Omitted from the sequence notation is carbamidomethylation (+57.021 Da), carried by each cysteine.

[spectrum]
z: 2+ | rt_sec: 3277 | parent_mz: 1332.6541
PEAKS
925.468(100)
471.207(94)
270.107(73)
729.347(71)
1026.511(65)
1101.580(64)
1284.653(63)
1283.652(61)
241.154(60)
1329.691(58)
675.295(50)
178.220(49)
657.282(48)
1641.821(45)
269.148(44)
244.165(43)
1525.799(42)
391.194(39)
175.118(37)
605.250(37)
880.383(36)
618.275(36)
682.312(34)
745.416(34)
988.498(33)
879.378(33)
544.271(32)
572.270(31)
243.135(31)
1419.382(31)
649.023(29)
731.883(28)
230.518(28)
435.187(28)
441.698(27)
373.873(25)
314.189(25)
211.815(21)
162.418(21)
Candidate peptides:
#1 (+26.02)-ELSDFGFGFIEIGTVTPVGQEGNPK (high)
Mods: an acetaldehyde adduct on the N-terminus; Monoisotopic mass: 2663.3119 Da; Precursor mass error: -6.8 ppm; Matched intensity: 53%; Bonds covered: 12 of 24; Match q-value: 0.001; Observed mass: 2663.294 Da; Order not fixed by the main ion series: E1-L2, S3-D4, F7-G8, F9-I10, E11-I12, G13-V15, P17-V18, G19-Q20, E21-N23, P24-K25
Assigned peaks: a2 at 241.154 | IE internal at 243.135 | y2 at 244.165 | b2 at 269.148 | b4 at 471.207 | y5 at 544.271 | b5 at 618.275 | b6-H2O at 657.282 | b6 at 675.295 | y7 at 729.347 | b8 at 879.378 | b8 13C at 880.383 | y9 at 925.468 | y10 at 1026.511 | y13 at 1283.652 | y13 13C at 1284.653 | y15 at 1525.799

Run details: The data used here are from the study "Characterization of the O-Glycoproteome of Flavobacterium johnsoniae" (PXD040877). In terms of species, the sample is from Flavobacterium johnsoniae UW101. Sample conditions: strain: UW101; material: soluble fraction; extract: SDS-PAGE gel bands, trypsin digest. Digestion protease: trypsin. Acquisition instrument: Orbitrap Fusion Lumos.